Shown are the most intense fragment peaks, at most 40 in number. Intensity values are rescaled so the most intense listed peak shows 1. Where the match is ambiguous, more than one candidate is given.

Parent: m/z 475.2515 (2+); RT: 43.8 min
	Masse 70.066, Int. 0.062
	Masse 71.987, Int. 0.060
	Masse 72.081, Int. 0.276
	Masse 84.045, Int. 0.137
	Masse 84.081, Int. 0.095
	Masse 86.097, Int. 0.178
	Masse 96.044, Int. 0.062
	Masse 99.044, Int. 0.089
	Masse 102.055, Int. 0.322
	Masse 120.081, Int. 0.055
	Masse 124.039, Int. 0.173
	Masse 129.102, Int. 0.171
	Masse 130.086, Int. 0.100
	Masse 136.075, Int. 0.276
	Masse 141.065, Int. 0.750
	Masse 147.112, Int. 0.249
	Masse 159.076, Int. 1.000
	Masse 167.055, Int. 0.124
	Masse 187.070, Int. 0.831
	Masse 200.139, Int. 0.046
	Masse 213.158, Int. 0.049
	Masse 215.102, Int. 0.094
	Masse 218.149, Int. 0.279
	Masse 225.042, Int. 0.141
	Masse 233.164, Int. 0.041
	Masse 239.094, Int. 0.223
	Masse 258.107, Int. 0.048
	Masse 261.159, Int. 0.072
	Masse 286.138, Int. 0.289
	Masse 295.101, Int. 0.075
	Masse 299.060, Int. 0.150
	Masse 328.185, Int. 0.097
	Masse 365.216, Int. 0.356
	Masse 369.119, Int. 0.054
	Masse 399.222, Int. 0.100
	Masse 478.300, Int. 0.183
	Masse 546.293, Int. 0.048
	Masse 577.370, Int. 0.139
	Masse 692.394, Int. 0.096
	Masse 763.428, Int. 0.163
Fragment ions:
147.112  y1 +K
218.149  y2 +A
365.216  y3 +F
478.300  y4 +L
577.370  y5 +V
692.394  y6 +D
763.428  y7 +A
187.070  b2 +GE
258.107  b3 +A
129.102  y1-H2O
130.086  y1-NH3
200.139  y2-H2O
159.076  a2
213.158  VL internal
215.102  DV internal
233.164  LF-CO internal
261.159  LF internal
286.138  ADV internal
328.185  DVL internal
399.222  ADVL internal
72.081  imm V
84.045  imm E-H2O
84.081  imm K-NH3
86.097  imm L/I
102.055  imm E
120.081  imm F
Ranked matches:
1. GEADVLFAK, almost certain
Modifications: none; Chemical formula: C43H68N10O14; Theoretical neutral mass: 948.4916 Da; Error: -3.4 ppm; Bond coverage: 7 of 8; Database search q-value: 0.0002; Taxon: Nitrospira moscoviensis

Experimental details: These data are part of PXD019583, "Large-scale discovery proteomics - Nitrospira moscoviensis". The sample analysed here came from Nitrospira moscoviensis. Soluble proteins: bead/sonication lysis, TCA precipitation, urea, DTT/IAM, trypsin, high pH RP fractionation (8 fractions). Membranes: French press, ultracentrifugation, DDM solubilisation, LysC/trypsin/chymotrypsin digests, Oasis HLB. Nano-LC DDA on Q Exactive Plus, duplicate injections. Conditions of this sample: run type: fraction series; strain: M-1; genome: NZ_CP011801.1; material: cells; medium: NOB mineral salts medium with nitrite; setting: membrane bioreactor, steady state; extract: soluble protein fraction, high pH reversed-phase fractionated; fraction: high pH fraction 2. The digest was prepared with trypsin.